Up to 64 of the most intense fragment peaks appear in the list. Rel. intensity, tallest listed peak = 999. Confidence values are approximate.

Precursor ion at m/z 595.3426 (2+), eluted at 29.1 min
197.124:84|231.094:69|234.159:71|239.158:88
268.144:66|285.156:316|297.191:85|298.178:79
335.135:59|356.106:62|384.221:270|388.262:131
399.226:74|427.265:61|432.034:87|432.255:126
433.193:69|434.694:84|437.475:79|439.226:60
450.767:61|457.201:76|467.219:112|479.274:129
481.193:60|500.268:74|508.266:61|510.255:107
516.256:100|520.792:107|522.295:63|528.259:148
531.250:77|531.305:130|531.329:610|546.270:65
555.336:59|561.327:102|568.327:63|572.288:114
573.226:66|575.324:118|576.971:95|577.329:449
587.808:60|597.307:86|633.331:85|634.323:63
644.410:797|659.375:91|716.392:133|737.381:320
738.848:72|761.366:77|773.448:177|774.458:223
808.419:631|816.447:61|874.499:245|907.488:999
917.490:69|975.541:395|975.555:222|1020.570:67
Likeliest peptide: LTTTEIVAVSR, 99%
PTMs: none | Chemical formula: C51H92N14O18 | Precursor error: -0.6 ppm | Share of listed intensity explained: 29% | Bond coverage: 6 of 10 | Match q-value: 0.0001 | Source protein: 4-hydroxythreonine-4-phosphate dehydrogenase (pdxA, Q57E57) | Protein positions: 186-196
Marked peaks:
644.410 y6
531.329 y5
975.541 y9
874.499 y8
773.448 y7
528.259 b5-H2O
479.274 y9-H2O++
432.255 y4
298.178 b3-H2O
399.226 b4-H2O
433.193 int TTTE
546.270 b5
Likely co-fragmented peptide: NGIVAYDALQK [z=2] - b3 285.156, b4 384.221, y6 737.381, y7 808.419, y8 907.488, y9 1020.570

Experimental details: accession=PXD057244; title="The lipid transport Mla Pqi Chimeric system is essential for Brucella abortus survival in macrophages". Sample from Brucella abortus. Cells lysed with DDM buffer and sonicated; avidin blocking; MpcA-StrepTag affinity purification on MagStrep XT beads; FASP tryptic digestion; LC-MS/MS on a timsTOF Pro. The sample: material: cell lysate; extract: Strep-tag affinity pull-down of MpcA (MagStrep XT beads). Proteolysis: trypsin. For these measurements the instrument was timsTOF Pro.